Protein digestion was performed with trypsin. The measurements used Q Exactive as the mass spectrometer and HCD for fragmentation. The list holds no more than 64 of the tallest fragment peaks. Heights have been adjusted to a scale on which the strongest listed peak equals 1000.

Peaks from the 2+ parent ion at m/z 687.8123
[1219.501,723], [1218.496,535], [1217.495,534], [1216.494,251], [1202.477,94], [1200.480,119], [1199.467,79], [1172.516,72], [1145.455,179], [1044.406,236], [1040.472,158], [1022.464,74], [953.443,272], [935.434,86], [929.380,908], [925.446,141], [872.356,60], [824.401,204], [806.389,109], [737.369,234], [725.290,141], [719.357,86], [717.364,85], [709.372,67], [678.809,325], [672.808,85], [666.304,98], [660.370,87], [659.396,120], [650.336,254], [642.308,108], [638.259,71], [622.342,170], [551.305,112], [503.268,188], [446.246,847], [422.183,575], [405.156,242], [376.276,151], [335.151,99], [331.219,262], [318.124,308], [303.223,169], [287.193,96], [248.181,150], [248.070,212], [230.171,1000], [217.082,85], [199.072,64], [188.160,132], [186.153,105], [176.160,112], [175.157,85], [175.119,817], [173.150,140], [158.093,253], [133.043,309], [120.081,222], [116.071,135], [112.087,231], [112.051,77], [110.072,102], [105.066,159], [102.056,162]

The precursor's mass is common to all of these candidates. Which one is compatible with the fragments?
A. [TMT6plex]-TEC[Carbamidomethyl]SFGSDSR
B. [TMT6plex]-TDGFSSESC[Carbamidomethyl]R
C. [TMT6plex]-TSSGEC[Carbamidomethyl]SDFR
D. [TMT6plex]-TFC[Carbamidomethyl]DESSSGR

(B)

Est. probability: 99%
Fragment ions: 102.056: imm E | 112.087: imm R-NH3 | 120.081: imm F | 133.043: imm C(cam) | 158.093: y1-NH3 | 175.119: y1 | 199.072: SE-H2O internal | 217.082: SE internal | 230.171: whole tag | 248.070: SC[Carbamidomethyl] internal | 303.223: a1 | 318.124: y2-NH3 | 331.219: b1 | 335.151: y2 | 405.156: y3-NH3 | 422.183: y3 | 446.246: b2 | 503.268: b3 | 622.342: a4 | 638.259: y5 | 650.336: b4 | 678.809: parent-H2O(2+) | 709.372: a5 | 719.357: b5-H2O | 725.290: y6 | 737.369: b5 | 806.389: b6-H2O | 824.401: b6 | 872.356: y7 | 925.446: a7 | 929.380: y8 | 935.434: b7-H2O | 953.443: b7 | 1022.464: b8-H2O | 1040.472: b8 | 1044.406: y9